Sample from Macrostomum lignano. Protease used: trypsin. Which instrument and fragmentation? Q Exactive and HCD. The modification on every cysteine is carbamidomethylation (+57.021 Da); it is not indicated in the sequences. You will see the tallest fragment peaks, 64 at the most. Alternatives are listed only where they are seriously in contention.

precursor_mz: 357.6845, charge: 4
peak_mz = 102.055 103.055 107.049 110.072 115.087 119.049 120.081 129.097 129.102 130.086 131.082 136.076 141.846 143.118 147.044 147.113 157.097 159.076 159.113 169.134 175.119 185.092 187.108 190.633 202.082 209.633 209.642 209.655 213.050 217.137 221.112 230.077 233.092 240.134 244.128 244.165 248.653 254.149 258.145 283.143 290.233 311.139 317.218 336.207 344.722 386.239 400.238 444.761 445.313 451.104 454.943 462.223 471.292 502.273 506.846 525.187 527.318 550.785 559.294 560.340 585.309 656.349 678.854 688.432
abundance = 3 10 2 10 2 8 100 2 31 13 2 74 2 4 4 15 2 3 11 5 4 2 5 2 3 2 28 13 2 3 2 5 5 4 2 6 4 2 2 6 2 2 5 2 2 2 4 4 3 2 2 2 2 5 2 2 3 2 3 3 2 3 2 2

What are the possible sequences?
FYNDAEKDKGIK
Match confidence: 0.99

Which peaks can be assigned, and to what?
147.113: y(1) +K, 317.218: y(3) +GI, 159.113: y(3)++, 445.313: y(4) +K, 560.340: y(5) +D, 688.432: y(6) +K, 344.722: y(6)++, 444.761: y(8)++ +AE, 502.273: y(9)++ +D, 559.294: y(10)++ +N, 311.139: b(2) +FY, 129.102: y(1)-H2O, 130.086: y(1)-NH3, 336.207: y(6)-NH3++, 400.238: y(7)-H2O++, 550.785: y(10)-NH3++, 283.143: a(2), 202.082: internal-ND-CO, 230.077: internal-ND, 240.134: internal-EK-H2O, 244.128: internal-KD, 258.145: internal-EK, 102.055: immonium E, 120.081: immonium F, 136.076: immonium Y

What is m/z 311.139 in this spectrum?
Identity of m/z 311.139: b(2) - the first 2 residues (FY), charge 1+.

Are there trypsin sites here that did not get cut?
2 in total, after K7 and K9.

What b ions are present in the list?
b2.

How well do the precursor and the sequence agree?
Calculated m/z: 357.6846; error: -0.2 ppm.